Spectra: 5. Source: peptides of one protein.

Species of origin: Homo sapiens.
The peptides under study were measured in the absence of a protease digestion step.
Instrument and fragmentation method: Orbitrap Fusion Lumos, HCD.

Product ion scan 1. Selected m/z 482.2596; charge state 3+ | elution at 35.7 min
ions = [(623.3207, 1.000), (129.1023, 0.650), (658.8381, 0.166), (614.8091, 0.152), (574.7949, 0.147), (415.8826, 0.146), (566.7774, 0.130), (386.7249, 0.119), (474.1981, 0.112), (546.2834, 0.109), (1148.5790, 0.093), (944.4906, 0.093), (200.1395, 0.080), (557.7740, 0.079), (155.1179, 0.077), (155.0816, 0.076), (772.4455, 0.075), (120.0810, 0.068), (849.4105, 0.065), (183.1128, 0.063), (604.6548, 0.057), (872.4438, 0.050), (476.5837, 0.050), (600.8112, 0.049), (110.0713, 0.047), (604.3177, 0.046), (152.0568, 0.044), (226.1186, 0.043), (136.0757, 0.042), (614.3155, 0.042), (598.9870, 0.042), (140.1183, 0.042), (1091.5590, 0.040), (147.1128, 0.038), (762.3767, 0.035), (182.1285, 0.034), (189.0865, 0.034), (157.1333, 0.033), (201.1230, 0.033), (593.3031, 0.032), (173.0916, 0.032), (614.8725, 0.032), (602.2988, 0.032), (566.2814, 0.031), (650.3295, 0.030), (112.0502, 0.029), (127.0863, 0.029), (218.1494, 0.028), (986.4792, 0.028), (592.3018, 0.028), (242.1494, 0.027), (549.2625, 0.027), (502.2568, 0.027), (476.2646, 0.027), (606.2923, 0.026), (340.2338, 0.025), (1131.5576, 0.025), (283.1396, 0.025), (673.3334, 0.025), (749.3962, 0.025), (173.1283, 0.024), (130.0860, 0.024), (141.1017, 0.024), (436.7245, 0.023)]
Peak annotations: y6 772.4455, y6²⁺ 386.7249, y8 +GD 944.4906, y9 +F 1091.5590, y9²⁺ 546.2834, y10 +G 1148.5790, y10²⁺ 574.7949, y11²⁺ +P 623.3207, y11³⁺ 415.8826, y12²⁺ +A 658.8381, b2 +KA 200.1395, b7 673.3334, y2-H2O 242.1494, y10-NH3 1131.5576, y10-NH3²⁺ 566.2814, y11-H2O²⁺ 614.3155, y11-NH3²⁺ 614.8091, y12-NH3²⁺ 650.3295, b2-H2O 182.1285, b2-NH3 183.1128, p-NH3³⁺ 476.5837, int PG-CO 127.0863, int PG 155.0816, int APG 226.1186, int PGFGD 474.1981, imm F 120.0810
Assignment: KAPGFGDNRKNQL
Est. probability: 99%

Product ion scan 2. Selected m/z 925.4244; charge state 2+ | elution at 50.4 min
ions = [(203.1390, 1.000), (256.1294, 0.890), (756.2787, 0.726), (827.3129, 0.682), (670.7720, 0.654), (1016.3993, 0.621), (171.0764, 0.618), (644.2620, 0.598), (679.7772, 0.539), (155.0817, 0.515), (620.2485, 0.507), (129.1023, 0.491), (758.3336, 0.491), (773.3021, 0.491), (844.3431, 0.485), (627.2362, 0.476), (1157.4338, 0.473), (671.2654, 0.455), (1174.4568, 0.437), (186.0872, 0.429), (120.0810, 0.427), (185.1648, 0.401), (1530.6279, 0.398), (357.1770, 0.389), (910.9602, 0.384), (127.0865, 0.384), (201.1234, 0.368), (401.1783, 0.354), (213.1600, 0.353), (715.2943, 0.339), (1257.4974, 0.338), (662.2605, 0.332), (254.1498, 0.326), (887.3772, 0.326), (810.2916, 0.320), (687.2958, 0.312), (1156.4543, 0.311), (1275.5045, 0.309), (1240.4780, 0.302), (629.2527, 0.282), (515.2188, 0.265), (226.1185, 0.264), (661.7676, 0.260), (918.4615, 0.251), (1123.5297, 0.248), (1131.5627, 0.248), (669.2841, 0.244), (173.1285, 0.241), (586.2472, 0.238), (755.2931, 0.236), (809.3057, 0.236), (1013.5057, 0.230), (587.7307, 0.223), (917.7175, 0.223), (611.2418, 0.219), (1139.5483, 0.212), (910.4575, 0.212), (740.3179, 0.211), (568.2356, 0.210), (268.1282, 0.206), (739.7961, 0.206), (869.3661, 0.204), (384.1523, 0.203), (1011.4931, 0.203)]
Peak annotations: y2 +LA 203.1390, b2 +AN 186.0872, b4 +NT 401.1783, b5 +N 515.2188, b6 +E 644.2620, b7 +E 773.3021, b8 +A 844.3431, b10 +GD 1016.3993, b12 +GT 1174.4568, b13 +T 1275.5045, b4-NH3 384.1523, b6-NH3 627.2362, b7-H2O 755.2931, b7-NH3 756.2787, b8-NH3 827.3129, b12-H2O 1156.4543, b12-NH3 1157.4338, b13-H2O 1257.4974, b16-H2O 1530.6279
Assignment: ANNTNEEAGDGTTTATVLA
Est. probability: 99%

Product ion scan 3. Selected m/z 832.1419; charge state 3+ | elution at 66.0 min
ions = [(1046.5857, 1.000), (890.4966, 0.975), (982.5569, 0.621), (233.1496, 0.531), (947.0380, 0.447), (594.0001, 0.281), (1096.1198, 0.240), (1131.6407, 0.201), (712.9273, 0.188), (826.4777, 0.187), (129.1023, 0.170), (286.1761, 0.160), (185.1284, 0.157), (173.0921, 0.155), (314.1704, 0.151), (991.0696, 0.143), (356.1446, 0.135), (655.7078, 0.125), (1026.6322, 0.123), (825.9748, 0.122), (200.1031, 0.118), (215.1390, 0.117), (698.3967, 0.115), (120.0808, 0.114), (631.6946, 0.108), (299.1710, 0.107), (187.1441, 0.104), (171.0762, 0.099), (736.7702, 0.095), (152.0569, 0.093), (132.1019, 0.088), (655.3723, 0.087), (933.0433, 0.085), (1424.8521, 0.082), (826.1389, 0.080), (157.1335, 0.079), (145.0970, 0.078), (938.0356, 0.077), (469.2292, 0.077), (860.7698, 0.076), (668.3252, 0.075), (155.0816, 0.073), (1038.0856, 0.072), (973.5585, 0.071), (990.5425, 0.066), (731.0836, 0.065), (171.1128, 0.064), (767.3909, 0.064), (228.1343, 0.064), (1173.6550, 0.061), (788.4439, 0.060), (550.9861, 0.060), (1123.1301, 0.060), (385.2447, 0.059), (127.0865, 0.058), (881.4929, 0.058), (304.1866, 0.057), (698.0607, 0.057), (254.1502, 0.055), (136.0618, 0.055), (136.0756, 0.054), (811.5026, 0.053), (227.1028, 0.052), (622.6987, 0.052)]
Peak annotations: y1 +I 132.1019, y2 +T 233.1496, y3 +A 304.1866, b2 +IA 185.1284, b3 +E 314.1704, b7 811.5026, b9 +SK 1026.6322, b13 1424.8521, b13²⁺ 712.9273, b15²⁺ +PE 825.9748, b16²⁺ +E 890.4966, b17²⁺ +I 947.0380, b18²⁺ +A 982.5569, b19²⁺ +Q 1046.5857, b20²⁺ +V 1096.1198, b21²⁺ +A 1131.6407, y2-H2O 215.1390, y4-H2O 385.2447, b17-H2O²⁺ 938.0356, b18-H2O²⁺ 973.5585, b21-NH3²⁺ 1123.1301, b22-NH3²⁺ 1173.6550, a2 157.1335, a3 286.1761, p-H2O³⁺ 826.1389, int AT-CO 145.0970, int AT-H2O 155.0816, int VA 171.1128, int AT 173.0921, int AQ 200.1031, int PE 227.1028, int QV 228.1343, int AQV 299.1710, int PEE 356.1446, int PEEI 469.2292, int PEEIAQ 668.3252, p-H2O³⁺+i 826.4777
Assignment: IAELKKQSKPVTTPEEIAQVATI
Est. probability: 99%

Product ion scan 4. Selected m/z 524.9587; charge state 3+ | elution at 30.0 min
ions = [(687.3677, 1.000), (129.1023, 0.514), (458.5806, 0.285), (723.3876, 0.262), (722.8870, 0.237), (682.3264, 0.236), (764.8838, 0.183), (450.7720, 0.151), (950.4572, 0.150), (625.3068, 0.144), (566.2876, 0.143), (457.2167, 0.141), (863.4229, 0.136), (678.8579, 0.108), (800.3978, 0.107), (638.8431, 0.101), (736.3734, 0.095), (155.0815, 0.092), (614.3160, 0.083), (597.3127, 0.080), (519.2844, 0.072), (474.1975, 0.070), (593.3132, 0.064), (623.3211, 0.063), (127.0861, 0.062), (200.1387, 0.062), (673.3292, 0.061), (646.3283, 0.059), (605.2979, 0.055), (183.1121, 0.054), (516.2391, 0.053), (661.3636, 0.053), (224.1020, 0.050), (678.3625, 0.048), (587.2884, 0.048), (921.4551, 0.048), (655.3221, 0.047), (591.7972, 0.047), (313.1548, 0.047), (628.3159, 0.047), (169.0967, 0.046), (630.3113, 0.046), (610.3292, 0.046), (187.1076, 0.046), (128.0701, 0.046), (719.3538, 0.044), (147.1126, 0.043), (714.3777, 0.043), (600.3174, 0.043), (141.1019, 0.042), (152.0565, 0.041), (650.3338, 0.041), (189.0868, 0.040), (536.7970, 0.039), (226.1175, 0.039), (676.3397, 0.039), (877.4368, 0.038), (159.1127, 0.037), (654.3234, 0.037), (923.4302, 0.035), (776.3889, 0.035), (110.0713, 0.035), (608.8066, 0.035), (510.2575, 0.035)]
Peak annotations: y1 +K 147.1126, y7²⁺ 450.7720, y9²⁺ +GD 536.7970, y10²⁺ +F 610.3292, y11²⁺ +G 638.8431, y12²⁺ +P 687.3677, y12³⁺ 458.5806, y13²⁺ +A 722.8870, b2 +KA 200.1387, b7 673.3292, b11²⁺ 593.3132, y1-H2O 129.1023, y12-H2O²⁺ 678.3625, y12-NH3²⁺ 678.8579, y13-NH3²⁺ 714.3777, b2-NH3 183.1121, b4-NH3²⁺ 169.0967, b7-H2O 655.3221, p-NH3³⁺ 519.2844, int APG 226.1175, int PGFGD 474.1975, y13²⁺+i 723.3876
Assignment: KAPGFGDNRKNQLK
Est. probability: 99%

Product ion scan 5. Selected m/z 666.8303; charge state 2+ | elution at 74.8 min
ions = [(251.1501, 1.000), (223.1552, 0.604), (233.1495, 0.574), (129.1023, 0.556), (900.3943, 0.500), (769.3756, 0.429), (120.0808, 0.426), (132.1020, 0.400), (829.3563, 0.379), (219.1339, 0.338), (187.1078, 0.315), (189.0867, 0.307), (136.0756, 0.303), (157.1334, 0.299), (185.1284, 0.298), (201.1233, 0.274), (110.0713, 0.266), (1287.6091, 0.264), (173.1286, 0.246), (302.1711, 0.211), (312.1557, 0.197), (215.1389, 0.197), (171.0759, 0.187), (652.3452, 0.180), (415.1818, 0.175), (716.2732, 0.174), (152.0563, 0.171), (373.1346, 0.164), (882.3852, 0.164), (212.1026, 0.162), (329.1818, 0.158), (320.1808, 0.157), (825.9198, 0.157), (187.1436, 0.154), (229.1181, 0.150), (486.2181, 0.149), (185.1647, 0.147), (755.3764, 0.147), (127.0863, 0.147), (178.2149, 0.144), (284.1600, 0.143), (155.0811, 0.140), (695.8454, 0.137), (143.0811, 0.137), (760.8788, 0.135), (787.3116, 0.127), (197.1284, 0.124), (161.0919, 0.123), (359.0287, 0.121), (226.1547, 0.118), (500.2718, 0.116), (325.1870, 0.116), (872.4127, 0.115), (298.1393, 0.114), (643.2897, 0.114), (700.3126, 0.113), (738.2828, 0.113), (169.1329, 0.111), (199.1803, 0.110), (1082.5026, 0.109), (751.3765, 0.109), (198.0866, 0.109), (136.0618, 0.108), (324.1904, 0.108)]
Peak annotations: y1 +L 132.1020, y2 +T 233.1495, y3 +S 320.1808, b2 +IA 185.1284, b6 643.2897, b7 +G 700.3126, b8 +E 829.3563, b9 +A 900.3943, y2-H2O 215.1389, y3-H2O 302.1711, b9-H2O 882.3852, b11-H2O 1082.5026, a2 157.1334, int DGEA 373.1346, int AEDV 415.1818
Assignment: IAEDVDGEALSTL
Est. probability: 99%

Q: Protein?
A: 60 kDa heat shock protein, mitochondrial (HSPD1, P10809).

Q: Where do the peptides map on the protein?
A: ANNTNEEAGDGTTTATVLA (102-120), IAELKKQSKPVTTPEEIAQVATI (152-174), IAEDVDGEALSTL (274-286), KAPGFGDNRKNQL (301-313), KAPGFGDNRKNQLK (301-314).

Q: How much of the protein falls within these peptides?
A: Coverage = 69/573 residues = 12%.